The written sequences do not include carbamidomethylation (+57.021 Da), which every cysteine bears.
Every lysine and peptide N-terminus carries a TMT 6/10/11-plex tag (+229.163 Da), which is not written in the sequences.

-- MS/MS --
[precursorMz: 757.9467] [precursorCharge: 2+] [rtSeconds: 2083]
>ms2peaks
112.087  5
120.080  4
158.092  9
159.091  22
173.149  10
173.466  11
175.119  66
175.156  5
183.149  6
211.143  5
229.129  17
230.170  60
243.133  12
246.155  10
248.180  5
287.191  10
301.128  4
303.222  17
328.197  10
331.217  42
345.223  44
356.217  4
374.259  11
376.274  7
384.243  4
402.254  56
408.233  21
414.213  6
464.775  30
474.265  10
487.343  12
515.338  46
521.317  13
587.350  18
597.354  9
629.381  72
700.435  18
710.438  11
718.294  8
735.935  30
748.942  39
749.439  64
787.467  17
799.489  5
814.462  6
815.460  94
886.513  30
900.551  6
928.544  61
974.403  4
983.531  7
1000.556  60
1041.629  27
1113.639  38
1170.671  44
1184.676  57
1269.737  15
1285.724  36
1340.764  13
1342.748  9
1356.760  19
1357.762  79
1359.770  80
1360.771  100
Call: TAINWILEVAR - 0.99
Modifications: only the fixed ones
Formula: C67[13C]4H116N17[15N]O18
Calculated monoisotopic mass: 1513.8820 Da
Explained intensity: 69%
Bond coverage: 10 of 10
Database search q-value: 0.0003
Protein's organism: Chaetomium thermophilum
Stretches of unproven order: none
Annotated peaks:
  112.09 imm. R-NH3
  158.09 y1-NH3
  159.09 imm. W
  175.12 y1
  229.13 y2-NH3
  230.17 cleaved tag
  243.13 internal LE
  246.16 y2
  301.13 internal NW
  303.22 a1
  328.20 y3-NH3
  331.22 b1
  345.22 y3
  356.22 internal ILE
  374.26 a2
  384.24 b2-H2O
  402.25 b2
  414.21 internal INW
  474.27 y4
  487.34 a3
  515.34 b3
  587.35 y5
  629.38 b4
  700.44 y6
  748.94 precursor-H2O^2+
  749.44 precursor-NH3^2+
  787.47 a5
  815.46 b5
  886.51 y7
  900.55 a6
  928.54 b6
  983.53 y8-NH3
  1000.56 y8
  1041.63 b7
  1113.64 y9
  1170.67 b8
  1184.68 y10
  1269.74 b9
  1340.76 b10

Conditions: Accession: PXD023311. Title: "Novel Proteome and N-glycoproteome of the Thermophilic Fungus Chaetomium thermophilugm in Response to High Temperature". organism=Thermochaetoides thermophila. The proteins underwent trypsin digestion. Fragmentation was carried out by HCD, with Q Exactive Plus as the instrument.